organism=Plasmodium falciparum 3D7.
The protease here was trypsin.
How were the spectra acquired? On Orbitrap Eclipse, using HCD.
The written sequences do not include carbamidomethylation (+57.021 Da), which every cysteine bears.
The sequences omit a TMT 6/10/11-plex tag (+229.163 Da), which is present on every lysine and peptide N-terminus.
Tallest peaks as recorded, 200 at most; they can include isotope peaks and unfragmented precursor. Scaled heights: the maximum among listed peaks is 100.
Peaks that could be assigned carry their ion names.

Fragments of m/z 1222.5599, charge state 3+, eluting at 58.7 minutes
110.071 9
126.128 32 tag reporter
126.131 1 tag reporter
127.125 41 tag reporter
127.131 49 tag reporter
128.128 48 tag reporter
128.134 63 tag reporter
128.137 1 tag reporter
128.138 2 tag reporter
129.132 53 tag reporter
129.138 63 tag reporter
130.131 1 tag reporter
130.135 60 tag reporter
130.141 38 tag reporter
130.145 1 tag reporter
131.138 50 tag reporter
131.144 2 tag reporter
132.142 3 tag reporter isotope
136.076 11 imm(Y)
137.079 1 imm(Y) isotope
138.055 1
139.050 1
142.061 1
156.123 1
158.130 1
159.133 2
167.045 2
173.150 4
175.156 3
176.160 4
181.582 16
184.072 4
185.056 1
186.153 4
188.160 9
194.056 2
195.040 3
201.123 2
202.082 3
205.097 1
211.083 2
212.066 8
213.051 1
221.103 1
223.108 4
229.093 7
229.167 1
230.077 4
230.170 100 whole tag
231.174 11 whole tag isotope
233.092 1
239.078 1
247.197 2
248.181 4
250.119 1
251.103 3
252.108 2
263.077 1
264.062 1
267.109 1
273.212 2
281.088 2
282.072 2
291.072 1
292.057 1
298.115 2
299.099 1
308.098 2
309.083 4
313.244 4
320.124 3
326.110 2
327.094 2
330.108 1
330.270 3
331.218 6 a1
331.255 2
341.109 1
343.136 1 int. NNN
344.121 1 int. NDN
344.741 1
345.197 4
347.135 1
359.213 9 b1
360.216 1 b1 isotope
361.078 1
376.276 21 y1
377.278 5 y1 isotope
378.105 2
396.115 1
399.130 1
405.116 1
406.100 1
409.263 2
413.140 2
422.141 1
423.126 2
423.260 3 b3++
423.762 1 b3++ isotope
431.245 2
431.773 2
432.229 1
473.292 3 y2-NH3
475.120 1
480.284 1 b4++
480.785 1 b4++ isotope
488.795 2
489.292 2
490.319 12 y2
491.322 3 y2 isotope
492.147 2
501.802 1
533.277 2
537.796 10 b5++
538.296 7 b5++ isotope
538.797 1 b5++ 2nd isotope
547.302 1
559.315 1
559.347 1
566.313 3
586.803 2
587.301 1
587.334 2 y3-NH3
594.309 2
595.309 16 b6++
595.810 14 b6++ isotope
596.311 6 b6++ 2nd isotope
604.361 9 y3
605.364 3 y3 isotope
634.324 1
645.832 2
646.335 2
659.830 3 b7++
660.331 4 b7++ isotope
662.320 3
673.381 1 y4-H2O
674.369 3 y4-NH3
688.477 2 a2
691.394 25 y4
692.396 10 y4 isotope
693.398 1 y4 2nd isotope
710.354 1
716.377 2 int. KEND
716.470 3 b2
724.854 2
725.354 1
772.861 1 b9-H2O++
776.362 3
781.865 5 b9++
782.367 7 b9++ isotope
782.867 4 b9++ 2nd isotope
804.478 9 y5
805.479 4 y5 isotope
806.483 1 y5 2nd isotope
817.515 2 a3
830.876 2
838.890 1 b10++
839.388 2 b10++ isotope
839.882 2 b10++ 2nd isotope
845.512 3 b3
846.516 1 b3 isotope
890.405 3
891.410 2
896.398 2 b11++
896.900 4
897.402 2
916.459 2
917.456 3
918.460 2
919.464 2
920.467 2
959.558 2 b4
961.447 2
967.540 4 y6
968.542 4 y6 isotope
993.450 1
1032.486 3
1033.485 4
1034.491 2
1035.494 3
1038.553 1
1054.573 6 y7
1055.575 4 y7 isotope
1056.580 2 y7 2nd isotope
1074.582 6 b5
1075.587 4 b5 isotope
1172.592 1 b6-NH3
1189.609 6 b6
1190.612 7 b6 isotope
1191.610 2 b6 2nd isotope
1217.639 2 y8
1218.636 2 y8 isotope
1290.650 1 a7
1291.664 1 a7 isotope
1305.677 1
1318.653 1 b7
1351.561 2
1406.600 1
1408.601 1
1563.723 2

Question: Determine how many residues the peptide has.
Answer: Peptide length = 25 residues.

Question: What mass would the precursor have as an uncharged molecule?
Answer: 3664.658 Da, which is the difference m/z − 1.00728 multiplied by 3.

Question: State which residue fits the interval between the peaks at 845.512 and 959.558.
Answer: The gap amounts to 114.046; the matching residue is asparagine (N) at residue mass 114.043.

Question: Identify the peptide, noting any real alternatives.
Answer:
1) EKENDDEEDNDNNNNNSYSYISNNK | 0.99

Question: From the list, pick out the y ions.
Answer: y1, y2, y3, y4, y5, y6, y7 and y8.

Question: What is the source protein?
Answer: Surface-related antigen SRA (PF3D7_1431400, Q8ILF1), residues 769 to 793.

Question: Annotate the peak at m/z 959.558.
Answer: m/z 959.558 is labelled b4, which refers to the first 4 residues (EKEN), charge 1+.

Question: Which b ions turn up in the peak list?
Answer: b1, b2, b3, b4, b5, b6, b7, b9, b10 and b11.